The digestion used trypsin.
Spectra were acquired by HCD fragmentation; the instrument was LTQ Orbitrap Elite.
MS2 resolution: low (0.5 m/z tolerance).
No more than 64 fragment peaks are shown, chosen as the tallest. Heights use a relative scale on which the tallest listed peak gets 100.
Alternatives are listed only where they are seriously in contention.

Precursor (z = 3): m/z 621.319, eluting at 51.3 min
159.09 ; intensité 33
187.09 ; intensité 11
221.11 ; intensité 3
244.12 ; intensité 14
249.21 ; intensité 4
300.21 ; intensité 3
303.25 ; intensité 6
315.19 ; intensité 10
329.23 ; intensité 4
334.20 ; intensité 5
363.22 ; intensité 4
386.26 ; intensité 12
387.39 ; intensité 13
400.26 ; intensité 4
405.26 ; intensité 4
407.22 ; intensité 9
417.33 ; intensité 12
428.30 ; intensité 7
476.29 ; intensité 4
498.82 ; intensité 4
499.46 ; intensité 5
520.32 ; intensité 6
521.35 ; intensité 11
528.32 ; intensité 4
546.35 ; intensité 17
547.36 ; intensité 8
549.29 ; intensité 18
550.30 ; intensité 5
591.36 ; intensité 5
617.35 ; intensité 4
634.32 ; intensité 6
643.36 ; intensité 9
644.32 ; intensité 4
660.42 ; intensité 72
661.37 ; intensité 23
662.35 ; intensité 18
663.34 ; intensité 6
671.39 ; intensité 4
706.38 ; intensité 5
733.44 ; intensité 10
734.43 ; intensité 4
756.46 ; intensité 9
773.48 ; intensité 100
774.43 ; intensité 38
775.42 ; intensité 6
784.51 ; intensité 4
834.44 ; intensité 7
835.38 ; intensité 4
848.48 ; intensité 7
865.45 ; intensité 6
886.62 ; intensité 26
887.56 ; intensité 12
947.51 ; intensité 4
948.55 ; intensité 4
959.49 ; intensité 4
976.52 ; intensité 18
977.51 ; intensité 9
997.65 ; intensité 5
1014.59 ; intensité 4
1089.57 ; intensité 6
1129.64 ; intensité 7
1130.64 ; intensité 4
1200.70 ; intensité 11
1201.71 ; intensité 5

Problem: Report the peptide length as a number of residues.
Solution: It contains 17 residues.

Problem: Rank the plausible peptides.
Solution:
  AAWGYIADQILNENGVK 99%

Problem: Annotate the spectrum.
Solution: 159.09 (Imm-W) | 303.25 (y3) | 329.23 (b3) | 386.26 (b4) | 387.39 (y7^2) | 400.26 (y4-NH3) | 417.33 (y4) | 521.35 (a5) | 528.32 (y5-H2O) | 546.35 (y5) | 547.36 (y5 M+1) | 549.29 (b5) | 550.30 (b5 M+1) | 643.36 (y6-NH3) | 660.42 (y6) | 661.37 (y6 M+1) | 733.44 (b7) | 734.43 (b7 M+1) | 756.46 (y7-NH3) | 773.48 (y7) | 774.43 (y7 M+1) | 848.48 (b8) | 886.62 (y8) | 887.56 (y8 M+1) | 959.49 (b9-NH3) | 976.52 (b9) | 977.51 (b9 M+1) | 1014.59 (y9) | 1089.57 (b10) | 1129.64 (y10) | 1130.64 (y10 M+1) | 1200.70 (y11) | 1201.71 (y11 M+1)

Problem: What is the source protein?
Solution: Extracellular solute-binding protein family 1 (Ccel_2112, B8I424, Ruminiclostridium cellulolyticum), residues 340 to 356.

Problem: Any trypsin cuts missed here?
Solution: None were missed.

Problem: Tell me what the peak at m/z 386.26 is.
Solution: The signal at m/z 386.26 is annotated b4: the first 4 residues (AAWG), charge 1+.